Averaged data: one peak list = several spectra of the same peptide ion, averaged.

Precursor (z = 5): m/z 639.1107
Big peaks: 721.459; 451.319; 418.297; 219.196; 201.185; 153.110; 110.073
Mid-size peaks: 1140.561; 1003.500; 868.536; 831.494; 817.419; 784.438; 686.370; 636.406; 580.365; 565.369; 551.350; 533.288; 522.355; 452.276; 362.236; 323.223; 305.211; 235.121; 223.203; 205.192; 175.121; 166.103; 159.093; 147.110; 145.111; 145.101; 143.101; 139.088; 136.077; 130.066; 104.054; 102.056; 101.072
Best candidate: (itraq8)-LFAITDHGPDMEDAPHHWHFINMR
Posterior probability: 90%
PTMs: an iTRAQ 8-plex tag on the N-terminus | Formula: C137[13C]7H207N40[15N]O38S2 | Share of listed intensity explained: 47% | From protein: Probable phosphatase YcdX (ycdX, P75914) | Residues: 34-57 | Species: Escherichia coli
Explained peaks: 102.056: E immonium; 104.054: M immonium; 110.073: H immonium; 159.093: W immonium; 175.121: y1; 235.121: int PH; 305.211: cleaved tag; 418.297: b1; 533.288: y4; 565.369: b2; 636.406: b3; 686.370: b10++; 817.419: y6; 1003.500: y7; 1140.561: y8

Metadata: The sample comes from Escherichia coli. Fragmentation | HCD.